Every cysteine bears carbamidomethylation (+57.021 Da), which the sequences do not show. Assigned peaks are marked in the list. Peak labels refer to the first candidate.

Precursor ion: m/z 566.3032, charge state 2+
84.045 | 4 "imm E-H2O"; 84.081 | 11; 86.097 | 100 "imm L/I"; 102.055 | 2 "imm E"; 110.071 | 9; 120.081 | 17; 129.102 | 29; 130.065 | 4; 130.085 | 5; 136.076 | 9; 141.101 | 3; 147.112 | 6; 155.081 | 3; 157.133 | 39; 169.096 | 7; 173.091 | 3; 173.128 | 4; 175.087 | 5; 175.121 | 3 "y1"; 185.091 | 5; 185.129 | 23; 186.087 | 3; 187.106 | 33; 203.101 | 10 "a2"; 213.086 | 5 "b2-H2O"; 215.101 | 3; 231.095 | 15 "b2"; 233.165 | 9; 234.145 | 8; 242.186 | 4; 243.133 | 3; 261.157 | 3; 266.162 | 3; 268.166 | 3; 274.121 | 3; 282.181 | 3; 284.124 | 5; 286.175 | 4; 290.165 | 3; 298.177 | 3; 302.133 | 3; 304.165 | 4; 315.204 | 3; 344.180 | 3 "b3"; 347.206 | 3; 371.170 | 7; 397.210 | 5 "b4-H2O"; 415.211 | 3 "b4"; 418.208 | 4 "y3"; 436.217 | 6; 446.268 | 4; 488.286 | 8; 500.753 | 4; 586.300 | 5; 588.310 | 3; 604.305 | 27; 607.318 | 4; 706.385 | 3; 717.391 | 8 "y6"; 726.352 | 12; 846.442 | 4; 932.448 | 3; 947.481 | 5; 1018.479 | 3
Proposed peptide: TELAVLSQDR - very likely, 85%; else TELALVSQDR - long shot, 5%
The order of two neighbouring residues is in doubt.
Molecular formula: C47H82N14O18
Calculated monoisotopic mass: 1130.5932 Da
Share of listed intensity explained: 30%
Bonds covered: 5 of 9
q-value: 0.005
Protein match: Conserved protein (SLH1, A6ZUS7)
Position in protein: 55-64
Species: Saccharomyces cerevisiae
Residues whose order the peaks leave open: T1-E2, V5-S7, Q8-D9

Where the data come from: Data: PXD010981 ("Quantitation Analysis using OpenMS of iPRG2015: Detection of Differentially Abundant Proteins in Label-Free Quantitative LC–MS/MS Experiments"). The sample was prepared from Saccharomyces cerevisiae. Sample details: strain: S288c (ATCC 204508); material: tryptic digest of whole cells with spiked-in protein digests; spike-in mixture: sample 1. The digestion used trypsin. These are HCD spectra acquired on Q Exactive.